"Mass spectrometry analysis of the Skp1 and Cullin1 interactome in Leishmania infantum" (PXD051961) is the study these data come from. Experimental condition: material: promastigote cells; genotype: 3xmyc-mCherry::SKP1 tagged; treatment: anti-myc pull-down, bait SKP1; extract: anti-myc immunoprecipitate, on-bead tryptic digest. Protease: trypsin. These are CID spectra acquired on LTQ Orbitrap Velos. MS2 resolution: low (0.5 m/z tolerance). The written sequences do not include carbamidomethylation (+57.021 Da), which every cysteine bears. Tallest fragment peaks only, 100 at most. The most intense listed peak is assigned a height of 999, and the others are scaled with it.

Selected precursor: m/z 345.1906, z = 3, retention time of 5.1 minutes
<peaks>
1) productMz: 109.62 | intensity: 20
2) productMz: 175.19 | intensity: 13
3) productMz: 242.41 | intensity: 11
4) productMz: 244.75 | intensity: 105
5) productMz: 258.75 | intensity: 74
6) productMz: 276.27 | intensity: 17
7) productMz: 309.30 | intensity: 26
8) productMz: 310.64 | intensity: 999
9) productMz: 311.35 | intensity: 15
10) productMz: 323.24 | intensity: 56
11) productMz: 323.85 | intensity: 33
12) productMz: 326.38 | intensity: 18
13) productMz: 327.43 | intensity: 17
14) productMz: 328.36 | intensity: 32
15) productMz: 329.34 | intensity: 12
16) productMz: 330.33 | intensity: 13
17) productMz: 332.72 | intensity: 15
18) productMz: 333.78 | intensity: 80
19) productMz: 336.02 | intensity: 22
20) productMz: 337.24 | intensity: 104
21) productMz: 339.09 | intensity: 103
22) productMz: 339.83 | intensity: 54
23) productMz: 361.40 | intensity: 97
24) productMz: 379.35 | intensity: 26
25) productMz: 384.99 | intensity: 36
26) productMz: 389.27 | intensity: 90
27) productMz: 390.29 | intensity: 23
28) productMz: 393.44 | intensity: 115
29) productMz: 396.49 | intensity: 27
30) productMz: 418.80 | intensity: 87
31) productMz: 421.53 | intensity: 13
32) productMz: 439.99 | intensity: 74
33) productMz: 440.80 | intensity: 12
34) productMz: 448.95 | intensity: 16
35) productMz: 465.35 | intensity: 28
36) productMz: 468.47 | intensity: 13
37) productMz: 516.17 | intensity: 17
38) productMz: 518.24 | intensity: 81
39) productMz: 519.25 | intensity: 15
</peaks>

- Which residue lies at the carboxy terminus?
  Arginine (R).

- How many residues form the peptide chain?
  The peptide has 8 residues.

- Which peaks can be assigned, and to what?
  * 389.27 = y3 +LTR
* 518.24 = y4 +E
* 328.36 = y5 2+ +H
* 384.99 = y6 2+ +I
* 379.35 = b3 +HQI
* 258.75 = b4 2+ +H
* 323.24 = b5 2+ +E
* 390.29 = y3 isotope
* 519.25 = y4 isotope

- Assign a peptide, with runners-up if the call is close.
  HQIHELTR (0.99)

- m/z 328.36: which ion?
  What appears at m/z 328.36 is y5 2+, namely the last 5 residues (HELTR), charge 2+.